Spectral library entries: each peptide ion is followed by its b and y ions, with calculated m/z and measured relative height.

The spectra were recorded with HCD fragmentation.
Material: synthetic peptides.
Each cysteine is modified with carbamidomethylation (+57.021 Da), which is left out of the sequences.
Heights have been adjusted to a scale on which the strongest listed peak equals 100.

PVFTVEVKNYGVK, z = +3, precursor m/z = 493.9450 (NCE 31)
m/z = 147.113 int = 26 ion = y1
m/z = 197.128 int = 37 ion = b2
m/z = 246.181 int = 4 ion = y2
m/z = 303.203 int = 5 ion = y3
m/z = 344.197 int = 8 ion = b3
m/z = 354.706 int = 7 ion = y6²⁺
m/z = 404.240 int = 25 ion = y7²⁺
m/z = 445.245 int = 10 ion = b4
m/z = 466.266 int = 7 ion = y4
m/z = 468.761 int = 6 ion = y8²⁺
m/z = 518.295 int = 22 ion = y9²⁺
m/z = 544.313 int = 5 ion = b5
m/z = 568.819 int = 32 ion = y10²⁺
m/z = 580.309 int = 24 ion = y5
m/z = 642.353 int = 100 ion = y11²⁺
m/z = 673.356 int = 9 ion = b6
m/z = 691.888 int = 33 ion = y12²⁺
m/z = 708.404 int = 22 ion = y6
m/z = 772.424 int = 2 ion = b7
m/z = 807.472 int = 13 ion = y7
m/z = 936.515 int = 18 ion = y8
m/z = 1035.583 int = 10 ion = y9
m/z = 1136.631 int = 6 ion = y10

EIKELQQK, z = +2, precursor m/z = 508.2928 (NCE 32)
m/z = 147.113 int = 33 ion = y1
m/z = 243.134 int = 13 ion = b2
m/z = 275.171 int = 31 ion = y2
m/z = 371.229 int = 13 ion = b3
m/z = 387.229 int = 64 ion = y6²⁺
m/z = 403.230 int = 13 ion = y3
m/z = 443.771 int = 33 ion = y7²⁺
m/z = 500.271 int = 13 ion = b4
m/z = 516.314 int = 56 ion = y4
m/z = 613.356 int = 10 ion = b5
m/z = 645.357 int = 97 ion = y5
m/z = 741.414 int = 8 ion = b6
m/z = 773.452 int = 100 ion = y6

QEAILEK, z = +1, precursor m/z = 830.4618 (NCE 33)
m/z = 147.113 int = 16 ion = y1
m/z = 258.108 int = 40 ion = b2
m/z = 276.155 int = 21 ion = y2
m/z = 329.146 int = 100 ion = b3
m/z = 389.239 int = 49 ion = y3
m/z = 442.230 int = 47 ion = b4
m/z = 502.324 int = 19 ion = y4
m/z = 555.314 int = 9 ion = b5
m/z = 573.361 int = 25 ion = y5
m/z = 684.356 int = 7 ion = b6
m/z = 702.403 int = 4 ion = y6

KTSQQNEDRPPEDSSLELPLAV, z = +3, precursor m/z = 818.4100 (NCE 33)
m/z = 118.086 int = 9 ion = y1
m/z = 189.123 int = 23 ion = y2
m/z = 230.150 int = 2 ion = b2
m/z = 302.207 int = 2 ion = y3
m/z = 399.260 int = 36 ion = y4
m/z = 512.344 int = 3 ion = y5
m/z = 544.260 int = 1 ion = b9²⁺
m/z = 705.834 int = 3 ion = b12²⁺
m/z = 763.348 int = 12 ion = b13²⁺
m/z = 806.864 int = 4 ion = b14²⁺
m/z = 816.385 int = 2 ion = b7
m/z = 819.423 int = 10 ion = y15²⁺
m/z = 850.380 int = 20 ion = b15²⁺
m/z = 906.922 int = 23 ion = b16²⁺
m/z = 931.412 int = 4 ion = b8
m/z = 940.965 int = 1 ion = y17²⁺
m/z = 971.443 int = 100 ion = b17²⁺
m/z = 1004.995 int = 2 ion = y18²⁺
m/z = 1027.985 int = 63 ion = b18²⁺
m/z = 1076.511 int = 4 ion = b19²⁺
m/z = 1087.513 int = 3 ion = b9
m/z = 1133.053 int = 3 ion = b20²⁺

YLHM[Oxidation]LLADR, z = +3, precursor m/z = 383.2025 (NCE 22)
m/z = 175.119 int = 14 ion = y1
m/z = 181.095 int = 2 ion = y3²⁺
m/z = 237.637 int = 3 ion = y4²⁺
m/z = 277.155 int = 2 ion = b2
m/z = 281.128 int = 3 ion = b4²⁺
m/z = 290.146 int = 8 ion = y2
m/z = 337.670 int = 9 ion = b5²⁺
m/z = 361.183 int = 100 ion = y3
m/z = 367.697 int = 2 ion = y6²⁺
m/z = 394.212 int = 2 ion = b6²⁺
m/z = 414.214 int = 6 ion = b3
m/z = 436.226 int = 29 ion = y7²⁺
m/z = 474.267 int = 25 ion = y4
m/z = 492.768 int = 37 ion = y8²⁺
m/z = 561.249 int = 9 ion = b4
m/z = 587.351 int = 8 ion = y5
m/z = 674.333 int = 29 ion = b5
m/z = 734.387 int = 6 ion = y6
m/z = 787.417 int = 1 ion = b6